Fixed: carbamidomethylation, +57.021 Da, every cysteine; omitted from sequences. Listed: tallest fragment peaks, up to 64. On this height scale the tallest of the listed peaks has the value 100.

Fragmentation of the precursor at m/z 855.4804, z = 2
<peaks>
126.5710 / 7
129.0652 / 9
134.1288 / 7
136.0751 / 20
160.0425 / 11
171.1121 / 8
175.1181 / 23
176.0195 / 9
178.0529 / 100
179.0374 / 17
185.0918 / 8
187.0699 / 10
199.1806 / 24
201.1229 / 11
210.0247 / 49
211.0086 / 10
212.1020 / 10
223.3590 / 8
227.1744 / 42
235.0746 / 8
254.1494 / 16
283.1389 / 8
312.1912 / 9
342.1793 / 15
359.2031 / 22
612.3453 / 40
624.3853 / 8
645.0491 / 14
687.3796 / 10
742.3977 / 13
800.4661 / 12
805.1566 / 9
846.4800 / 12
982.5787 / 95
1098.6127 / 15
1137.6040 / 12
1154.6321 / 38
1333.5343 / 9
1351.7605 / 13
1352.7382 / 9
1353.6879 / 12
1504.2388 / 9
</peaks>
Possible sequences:
* LLISEGN[Deamidated]TLRPGVPSR (prob. 90%)
Modified residues: deamidation on N7
Elemental formula: C74H128N22O24
Theoretical neutral mass: 1708.9472 Da
Precursor mass error: -0.5 ppm
Explained intensity: 53%
Measured neutral mass: 1708.946 Da
Residues whose order the peaks leave open: I3-E5, G6-N7, T8-R10, P11-V13, P14-S15
Assignments: 175.1181 = y1 | 185.0918 = int PS | 187.0699 = int EG | 199.1806 = a2 | 201.1229 = int IS | 227.1744 = b2 | 254.1494 = int PGV | 342.1793 = y3-NH3 | 359.2031 = y3 | 612.3453 = y6 | 742.3977 = y14^2+ | 846.4800 = parent-H2O^2+ | 982.5787 = y9 | 1098.6127 = b10 | 1137.6040 = y11-NH3 | 1154.6321 = y11 | 1351.7605 = b13 | 1353.6879 = y13-NH3

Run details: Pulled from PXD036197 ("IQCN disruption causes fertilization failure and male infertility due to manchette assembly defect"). Origin (species): Mus musculus. Protease used: trypsin. Data acquired on Q Exactive HF. Fragments with a clear isotope pattern were recalculated as singly charged ions.